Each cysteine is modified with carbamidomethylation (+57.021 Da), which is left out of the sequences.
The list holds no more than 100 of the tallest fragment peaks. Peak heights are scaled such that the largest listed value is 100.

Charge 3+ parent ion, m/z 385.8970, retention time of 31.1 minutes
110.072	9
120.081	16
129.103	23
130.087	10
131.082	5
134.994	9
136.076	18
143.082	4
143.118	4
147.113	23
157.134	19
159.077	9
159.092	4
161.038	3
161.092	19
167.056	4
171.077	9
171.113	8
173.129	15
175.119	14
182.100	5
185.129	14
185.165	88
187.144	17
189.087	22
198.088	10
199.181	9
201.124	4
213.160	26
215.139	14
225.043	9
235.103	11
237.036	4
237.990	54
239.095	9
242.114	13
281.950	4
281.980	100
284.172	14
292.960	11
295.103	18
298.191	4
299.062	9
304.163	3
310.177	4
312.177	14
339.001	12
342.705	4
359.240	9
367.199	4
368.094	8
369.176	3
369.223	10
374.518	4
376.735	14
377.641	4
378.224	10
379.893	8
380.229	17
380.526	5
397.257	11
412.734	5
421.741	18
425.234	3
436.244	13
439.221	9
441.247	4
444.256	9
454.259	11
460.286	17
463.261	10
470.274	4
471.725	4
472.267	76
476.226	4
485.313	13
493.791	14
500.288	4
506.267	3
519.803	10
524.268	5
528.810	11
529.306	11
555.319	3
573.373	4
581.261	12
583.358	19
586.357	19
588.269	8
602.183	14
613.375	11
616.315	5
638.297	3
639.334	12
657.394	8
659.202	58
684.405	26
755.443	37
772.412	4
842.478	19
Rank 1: VITSATSVIHK
ID confidence: almost certain
Molecular formula: C51H90N14O16 | Theoretical neutral mass: 1154.6659 Da | Mass error: +2.8 ppm | Bond coverage: 9 of 10 | Organism: Homo sapiens | Precursor neutral mass: 1154.669 Da | Order not shown by the fragments: S7-V8
Interpreted peaks:
H immonium 110.072
y_1-H2O 129.103
y_1-NH3 130.087
y_1 147.113
a_2 185.165
b_2 213.160
y_2 284.172
y_6++ 342.705
y_7-H2O++ 369.223
y_7++ 378.224
p-H2O+++ 379.893
y_3-NH3 380.229
y_3 397.257
y_8-H2O++ 412.734
y_8++ 421.741
y_9-H2O++ 463.261
y_9++ 472.267
y_10-H2O++ 519.803
y_10++ 528.810
y_10++ M+1 529.306
b_6-H2O 555.319
y_5 583.358
y_6 684.405
y_7 755.443
y_8 842.478

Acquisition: The sample is from Homo sapiens. MS2 fragmentation method: HCD.